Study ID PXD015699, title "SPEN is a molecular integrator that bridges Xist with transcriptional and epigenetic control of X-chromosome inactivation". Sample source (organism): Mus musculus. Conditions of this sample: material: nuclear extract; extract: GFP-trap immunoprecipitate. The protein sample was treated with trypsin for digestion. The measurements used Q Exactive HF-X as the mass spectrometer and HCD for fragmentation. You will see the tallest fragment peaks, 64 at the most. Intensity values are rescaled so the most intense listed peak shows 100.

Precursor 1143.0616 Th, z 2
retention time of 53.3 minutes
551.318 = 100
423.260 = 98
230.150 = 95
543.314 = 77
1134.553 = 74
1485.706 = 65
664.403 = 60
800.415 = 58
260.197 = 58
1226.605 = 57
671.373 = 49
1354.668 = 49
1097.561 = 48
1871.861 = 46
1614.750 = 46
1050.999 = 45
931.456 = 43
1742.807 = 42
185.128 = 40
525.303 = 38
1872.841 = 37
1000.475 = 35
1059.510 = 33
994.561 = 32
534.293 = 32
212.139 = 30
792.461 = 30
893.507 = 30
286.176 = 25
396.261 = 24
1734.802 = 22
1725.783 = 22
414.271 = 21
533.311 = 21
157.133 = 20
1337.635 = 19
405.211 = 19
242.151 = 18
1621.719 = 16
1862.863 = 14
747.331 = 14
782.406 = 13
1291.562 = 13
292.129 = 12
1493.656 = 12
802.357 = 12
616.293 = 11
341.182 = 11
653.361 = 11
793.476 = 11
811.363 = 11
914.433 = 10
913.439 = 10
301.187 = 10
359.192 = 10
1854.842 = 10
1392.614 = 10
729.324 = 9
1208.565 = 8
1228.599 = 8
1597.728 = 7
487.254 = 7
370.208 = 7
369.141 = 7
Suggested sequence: LATKEQEMQECTTQIQYLK, confident
PTMs: none
Molecular formula: C97H161N25O34S2
Matched intensity: 95%
Backbone bonds with an ion: 16 of 18
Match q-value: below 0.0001
Protein: Pre-mRNA-splicing regulator WTAP (Wtap, Q9ER69)
Residues whose order the peaks leave open: L1-A2, L18-K19
Fragment matches: [(551.318, "y4"), (423.260, "y3"), (230.150, "int. TK"), (543.314, "b5"), (1134.553, "prec-NH3(2+)"), (1485.706, "y12"), (664.403, "y5"), (800.415, "b7"), (260.197, "y2"), (1226.605, "y10"), (671.373, "b6"), (1354.668, "y11"), (1097.561, "y9"), (1871.861, "y15"), (1614.750, "y13"), (1050.999, "y17(2+)"), (931.456, "b8"), (1742.807, "y14"), (185.128, "b2"), (525.303, "b5-H2O"), (1000.475, "y16(2+)"), (1059.510, "b9"), (994.561, "y8"), (534.293, "y4-NH3"), (212.139, "int. TK-H2O"), (792.461, "y6"), (893.507, "y7"), (286.176, "b3"), (396.261, "b4-H2O"), (1734.802, "b15"), (1725.783, "y14-NH3"), (414.271, "b4"), (533.311, "y4-H2O"), (157.133, "a2"), (1337.635, "y11-NH3"), (405.211, "int. IQY"), (242.151, "int. QI"), (1621.719, "b14"), (1862.863, "b16"), (747.331, "b13(2+)"), (782.406, "b7-H2O"), (1291.562, "b11"), (292.129, "int. QY"), (1493.656, "b13"), (802.357, "b14-H2O(2+)"), (341.182, "int. TKE-H2O"), (653.361, "b6-H2O"), (811.363, "b14(2+)"), (914.433, "b8-NH3"), (913.439, "b8-H2O"), (301.187, "int. ATK"), (359.192, "int. TKE"), (1392.614, "b12"), (1597.728, "y13-NH3"), (487.254, "int. TKEQ"), (370.208, "int. QIQ")]